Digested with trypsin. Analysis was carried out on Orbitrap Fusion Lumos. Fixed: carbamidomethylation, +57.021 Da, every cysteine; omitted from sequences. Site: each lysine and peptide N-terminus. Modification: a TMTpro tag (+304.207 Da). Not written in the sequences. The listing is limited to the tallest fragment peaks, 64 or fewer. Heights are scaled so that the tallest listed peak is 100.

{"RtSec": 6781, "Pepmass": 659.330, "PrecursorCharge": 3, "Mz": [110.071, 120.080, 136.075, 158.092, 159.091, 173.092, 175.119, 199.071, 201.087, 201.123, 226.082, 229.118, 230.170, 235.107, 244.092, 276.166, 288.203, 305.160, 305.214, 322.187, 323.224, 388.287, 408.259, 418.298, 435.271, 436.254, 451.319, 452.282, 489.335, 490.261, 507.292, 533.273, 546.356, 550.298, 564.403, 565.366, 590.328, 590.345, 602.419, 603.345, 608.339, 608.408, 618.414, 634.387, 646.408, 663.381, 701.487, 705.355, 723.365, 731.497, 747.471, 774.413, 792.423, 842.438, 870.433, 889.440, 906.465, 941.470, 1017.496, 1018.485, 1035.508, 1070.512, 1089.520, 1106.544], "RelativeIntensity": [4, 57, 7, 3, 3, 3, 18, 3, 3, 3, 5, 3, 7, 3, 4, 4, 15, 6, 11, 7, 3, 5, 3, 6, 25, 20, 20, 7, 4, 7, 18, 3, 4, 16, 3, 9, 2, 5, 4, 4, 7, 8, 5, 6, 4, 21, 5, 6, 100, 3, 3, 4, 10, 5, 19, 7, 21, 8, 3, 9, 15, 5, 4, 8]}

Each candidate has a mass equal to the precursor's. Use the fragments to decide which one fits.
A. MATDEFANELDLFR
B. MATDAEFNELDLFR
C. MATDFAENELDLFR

(C)
Matched b and y fragment ions: 12 for A, 12 for B and 16 for C.

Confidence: firm
Fragment annotation:
* 120.080 = immonium F
* 158.092 = y1-NH3
* 173.092 = internal AT
* 175.119 = y1
* 201.087 = internal AE
* 201.123 = internal LD-CO
* 226.082 = internal EN-H2O
* 229.118 = internal LD
* 244.092 = internal EN
* 305.160 = y2-NH3
* 305.214 = tag ion
* 322.187 = y2
* 408.259 = a1
* 435.271 = y3
* 436.254 = b1
* 507.292 = b2
* 533.273 = y4-NH3
* 550.298 = y4
* 590.328 = b3-H2O
* 608.339 = b3
* 663.381 = y5
* 705.355 = b4-H2O
* 723.365 = b4
* 774.413 = y6-H2O
* 792.423 = y6
* 842.438 = a5
* 870.433 = b5
* 889.440 = y7-NH3
* 906.465 = y7
* 941.470 = b6
* 1017.496 = y8-H2O
* 1018.485 = y8-NH3
* 1035.508 = y8
* 1070.512 = b7
* 1089.520 = y9-NH3
* 1106.544 = y9